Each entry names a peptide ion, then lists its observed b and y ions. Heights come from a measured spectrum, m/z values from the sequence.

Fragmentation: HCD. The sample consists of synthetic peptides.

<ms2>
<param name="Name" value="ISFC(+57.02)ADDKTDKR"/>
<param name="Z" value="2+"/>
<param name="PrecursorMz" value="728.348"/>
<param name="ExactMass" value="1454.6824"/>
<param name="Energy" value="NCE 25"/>
<productMz>175.119 303.214 554.756 628.290 647.383 671.806 694.286 762.410 809.313 877.437 948.474 1108.505 1153.483 1281.578</productMz>
<RelativeIntensity>12 100 6 37 15 41 6 9 14 9 15 13 70 6</RelativeIntensity>
<ion>"y1" "y2" "y9(2+)" "y10(2+)" "y5" "y11(2+)" "b6" "y6" "b7" "y7" "y8" "y9" "b10" "b11"</ion>
</ms2>

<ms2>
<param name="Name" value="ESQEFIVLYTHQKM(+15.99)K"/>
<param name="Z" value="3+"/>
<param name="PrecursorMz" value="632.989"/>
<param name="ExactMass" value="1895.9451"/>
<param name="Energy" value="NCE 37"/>
<productMz>147.113 217.082 294.148 344.184 345.140 394.708 422.243 476.239 532.781 550.302 582.316 638.858 687.361 712.392 776.913 788.408 951.472 1064.556 1163.624</productMz>
<RelativeIntensity>36 13 52 27 20 34 32 56 89 89 89 51 56 39 8 79 100 91 39</RelativeIntensity>
<ion>"y1" "b2" "y2" "y5(2+)" "b3" "y6(2+)" "y3" "y7(2+)" "y8(2+)" "y4" "y9(2+)" "y10(2+)" "y5" "y11(2+)" "y12(2+)" "y6" "y7" "y8" "y9"</ion>
</ms2>

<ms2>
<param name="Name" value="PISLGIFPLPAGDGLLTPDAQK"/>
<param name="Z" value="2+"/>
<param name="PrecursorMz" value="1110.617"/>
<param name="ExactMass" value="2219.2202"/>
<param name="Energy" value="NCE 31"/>
<productMz>147.113 211.144 298.176 346.208 411.260 468.282 558.288 581.366 641.836 659.336 728.434 772.420 820.438 938.571 942.525 1057.552 1114.574 1282.664 1395.748 1492.801 1639.869 1809.974</productMz>
<RelativeIntensity>6 25 36 13 13 57 87 60 9 34 36 14 14 17 48 16 14 79 9 100 39 9</RelativeIntensity>
<ion>"y1" "b2" "b3" "y3" "b4" "b5" "y5" "b6" "y13(2+)" "y6" "b7" "y7" "y16(2+)" "b9" "y9" "y10" "y11" "y13" "y14" "y15" "y16" "y18"</ion>
</ms2>

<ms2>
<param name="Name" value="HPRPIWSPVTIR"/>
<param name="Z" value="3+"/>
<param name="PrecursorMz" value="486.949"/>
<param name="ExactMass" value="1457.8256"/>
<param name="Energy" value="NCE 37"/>
<productMz>175.119 196.114 235.119 244.640 288.203 293.190 301.182 389.251 391.220 394.222 437.738 486.264 488.319 534.814 585.372 601.357 612.864 661.391 672.404 787.436 858.483 874.468 971.567 1068.620</productMz>
<RelativeIntensity>39 2 5 2 6 12 5 25 2 5 7 4 24 2 61 21 5 100 27 6 13 4 2 35</RelativeIntensity>
<ion>"y1" "b3(2+)" "b2" "b4(2+)" "y2" "y5(2+)" "b5(2+)" "y3" "b3" "b6(2+)" "b7(2+)" "b8(2+)" "y4" "y9(2+)" "y5" "b5" "y10(2+)" "y11(2+)" "y6" "b6" "y7" "b7" "y8" "y9"</ion>
</ms2>

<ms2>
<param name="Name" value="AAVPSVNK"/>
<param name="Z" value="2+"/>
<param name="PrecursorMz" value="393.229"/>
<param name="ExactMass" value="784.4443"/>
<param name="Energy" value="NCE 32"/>
<productMz>143.081 147.113 242.150 261.156 272.658 322.192 360.224 447.256 544.309 643.377 714.414</productMz>
<RelativeIntensity>38 5 7 37 34 2 15 22 100 9 2</RelativeIntensity>
<ion>"b2" "y1" "b3" "y2" "y5(2+)" "y6(2+)" "y3" "y4" "y5" "y6" "y7"</ion>
</ms2>

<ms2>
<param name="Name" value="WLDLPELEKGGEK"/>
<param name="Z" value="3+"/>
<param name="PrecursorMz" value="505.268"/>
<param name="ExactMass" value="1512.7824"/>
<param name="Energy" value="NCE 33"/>
<productMz>147.113 259.650 300.171 380.714 390.198 415.198 445.235 493.761 518.293 550.303 607.817 647.336 664.359 760.420 889.463 986.515</productMz>
<RelativeIntensity>15 2 7 4 8 2 3 100 7 19 19 9 16 10 6 21</RelativeIntensity>
<ion>"y1" "y5(2+)" "b2" "y7(2+)" "y4" "b3" "y8(2+)" "y9(2+)" "y5" "y10(2+)" "y11(2+)" "y6" "y12(2+)" "y7" "y8" "y9"</ion>
</ms2>

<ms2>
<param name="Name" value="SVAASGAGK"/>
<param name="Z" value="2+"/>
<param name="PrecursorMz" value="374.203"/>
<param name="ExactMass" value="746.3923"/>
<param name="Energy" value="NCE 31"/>
<productMz>147.113 187.108 204.134 258.145 275.171 332.193 419.225 490.262 561.299 660.367</productMz>
<RelativeIntensity>10 44 37 7 15 20 44 29 100 2</RelativeIntensity>
<ion>"y1" "b2" "y2" "b3" "y3" "y4" "y5" "y6" "y7" "y8"</ion>
</ms2>

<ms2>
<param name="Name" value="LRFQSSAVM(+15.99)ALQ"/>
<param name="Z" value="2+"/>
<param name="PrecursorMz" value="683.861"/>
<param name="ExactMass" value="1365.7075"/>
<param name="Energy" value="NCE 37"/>
<productMz>147.076 260.160 270.192 331.198 395.714 417.261 445.248 518.766 545.319 632.352 719.383 790.421 889.489 1036.524 1107.562 1220.646</productMz>
<RelativeIntensity>100 28 7 3 11 4 11 4 10 7 12 83 84 24 30 4</RelativeIntensity>
<ion>"y1" "y2" "b2" "y3" "b7(2+)" "b3" "b8(2+)" "b9(2+)" "b4" "b5" "b6" "b7" "b8" "b9" "b10" "b11"</ion>
</ms2>

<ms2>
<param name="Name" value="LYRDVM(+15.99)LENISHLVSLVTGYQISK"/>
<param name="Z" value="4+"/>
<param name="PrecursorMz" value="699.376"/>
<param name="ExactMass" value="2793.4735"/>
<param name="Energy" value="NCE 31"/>
<productMz>147.113 217.132 234.145 277.155 347.229 348.190 397.697 398.714 454.239 475.287 548.283 596.310 638.351 647.351 695.372 744.369 794.387 796.420 800.911 850.445 883.463 893.961 894.470 895.488 907.471 944.512 950.503 1000.038 1001.054 1036.513 1095.604 1160.604 1194.673 1350.672</productMz>
<RelativeIntensity>25 19 13 8 14 6 8 14 7 9 8 8 20 9 70 41 25 100 48 50 8 55 68 40 14 12 22 13 11 5 8 5 6 5</RelativeIntensity>
<ion>"y1" "b3(2+)" "y2" "b2" "y3" "y6(2+)" "b6(2+)" "y7(2+)" "b7(2+)" "y4" "b4" "b15(3+)" "y5" "b5" "y6" "b12(2+)" "b6" "y7" "b13(2+)" "b14(2+)" "b23(3+)" "b15(2+)" "y23(3+)" "y8" "b7" "y17(2+)" "b16(2+)" "b17(2+)" "y18(2+)" "b8" "y10" "b20(2+)" "y11" "b11"</ion>
</ms2>

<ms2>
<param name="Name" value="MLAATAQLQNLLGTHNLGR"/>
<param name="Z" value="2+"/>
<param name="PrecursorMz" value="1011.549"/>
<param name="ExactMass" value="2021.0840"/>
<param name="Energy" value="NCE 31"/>
<productMz>175.119 232.140 245.132 316.169 345.224 387.206 459.267 488.254 559.291 596.326 687.349 697.374 732.408 754.395 767.926 782.419 800.433 818.450 853.968 867.480 889.487 928.492 980.564 1042.535 1094.607 1155.619 1222.665 1335.749 1463.808 1534.845 1635.893 1706.930</productMz>
<RelativeIntensity>18 20 29 58 19 21 26 16 10 36 20 22 5 100 11 5 13 15 13 60 21 4 38 4 68 24 85 69 53 41 22 4</RelativeIntensity>
<ion>"y1" "y2" "b2" "b3" "y3" "b4" "y4" "b5" "b6" "y5" "b7" "y6" "y13(2+)" "y7" "y14(2+)" "b15(2+)" "b8" "y15(2+)" "y16(2+)" "y8" "y17(2+)" "b9" "y9" "b10" "y10" "b11" "y11" "y12" "y13" "y14" "y15" "y16"</ion>
</ms2>

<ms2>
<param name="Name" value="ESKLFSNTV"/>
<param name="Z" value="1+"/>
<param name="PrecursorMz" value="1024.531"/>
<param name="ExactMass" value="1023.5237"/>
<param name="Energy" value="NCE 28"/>
<productMz>345.177 420.209 458.261 567.277 605.329 680.361 692.361 806.404 808.456 895.488 907.452</productMz>
<RelativeIntensity>27 8 97 22 100 21 39 36 32 14 35</RelativeIntensity>
<ion>"b3" "y4" "b4" "y5" "b5" "y6" "b6" "b7" "y7" "y8" "b8"</ion>
</ms2>

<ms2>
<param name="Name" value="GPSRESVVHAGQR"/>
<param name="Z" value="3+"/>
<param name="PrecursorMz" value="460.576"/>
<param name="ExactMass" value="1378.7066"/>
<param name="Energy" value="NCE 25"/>
<productMz>155.081 175.119 284.651 303.178 307.648 334.185 357.182 360.199 383.720 398.215 406.717 427.236 431.236 475.246 491.757 510.765 527.257 539.275 568.295 603.305 613.323 614.289 667.363 713.358 766.432 812.426</productMz>
<RelativeIntensity>1 4 100 2 1 23 9 42 2 3 7 7 99 78 1 32 5 3 69 6 7 4 10 44 1 65</RelativeIntensity>
<ion>"b2" "y1" "y5(2+)" "y2" "b6(2+)" "y6(2+)" "b7(2+)" "y3" "y7(2+)" "b4" "b8(2+)" "y8(2+)" "y4" "b9(2+)" "y9(2+)" "b10(2+)" "b5" "b11(2+)" "y5" "b12(2+)" "y11(2+)" "b6" "y6" "b7" "y7" "b8"</ion>
</ms2>